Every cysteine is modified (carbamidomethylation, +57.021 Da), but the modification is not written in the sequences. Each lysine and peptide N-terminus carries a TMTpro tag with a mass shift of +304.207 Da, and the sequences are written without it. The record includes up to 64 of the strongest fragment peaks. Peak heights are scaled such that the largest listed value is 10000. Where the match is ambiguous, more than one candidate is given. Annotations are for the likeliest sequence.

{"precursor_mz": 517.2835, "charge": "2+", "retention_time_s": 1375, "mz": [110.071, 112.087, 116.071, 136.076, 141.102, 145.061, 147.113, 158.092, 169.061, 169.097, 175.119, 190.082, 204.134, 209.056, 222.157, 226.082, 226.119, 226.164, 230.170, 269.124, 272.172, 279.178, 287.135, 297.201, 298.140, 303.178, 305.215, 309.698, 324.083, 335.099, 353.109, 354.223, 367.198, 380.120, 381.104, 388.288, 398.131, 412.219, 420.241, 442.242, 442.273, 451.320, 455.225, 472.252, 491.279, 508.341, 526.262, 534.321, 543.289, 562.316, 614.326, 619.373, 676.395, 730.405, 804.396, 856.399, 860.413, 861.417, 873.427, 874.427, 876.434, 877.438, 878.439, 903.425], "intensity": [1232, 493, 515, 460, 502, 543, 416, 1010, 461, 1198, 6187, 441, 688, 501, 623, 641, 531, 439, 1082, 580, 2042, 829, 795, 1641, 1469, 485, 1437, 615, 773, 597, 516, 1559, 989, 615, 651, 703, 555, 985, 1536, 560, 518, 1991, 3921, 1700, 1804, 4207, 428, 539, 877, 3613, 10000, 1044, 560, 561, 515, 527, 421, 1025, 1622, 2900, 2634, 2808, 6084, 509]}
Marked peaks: y1 = 175.119 | y4 = 472.252 | y5 = 543.289 | y6 = 614.326 | b1 = 420.241 | b2 = 491.279 | b3 = 562.316 | b5 = 730.405 | y1-NH3 = 158.092 | y2-NH3 = 287.135 | y4-NH3 = 455.225 | y5-NH3 = 526.262 | a3 = 534.321 | int(PAE) = 298.140 | immonium R-NH3 = 112.087 | tag ion = 305.215
Possible identities: {"DAAPAER": 0.98}
Mods: only the fixed ones
Precursor mass error: -0.0 ppm
Intensity explained: 41%
Bond coverage: 5 of 6
Source protein: InaF motif containing 2 (Inafm2, A0A1L1STD6)
Location: 5-11
Species: Mus musculus
Observed mass: 1032.552 Da

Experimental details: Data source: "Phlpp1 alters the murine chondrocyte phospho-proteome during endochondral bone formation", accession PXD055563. Species sampled: Mus musculus. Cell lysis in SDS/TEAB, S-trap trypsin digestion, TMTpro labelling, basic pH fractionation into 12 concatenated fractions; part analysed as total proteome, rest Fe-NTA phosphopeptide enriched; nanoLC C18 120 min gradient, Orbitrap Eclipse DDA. Sample conditions: material: chondrocytes; extract: total protein (unenriched); fraction: 08. Peptides were produced with trypsin as the protease.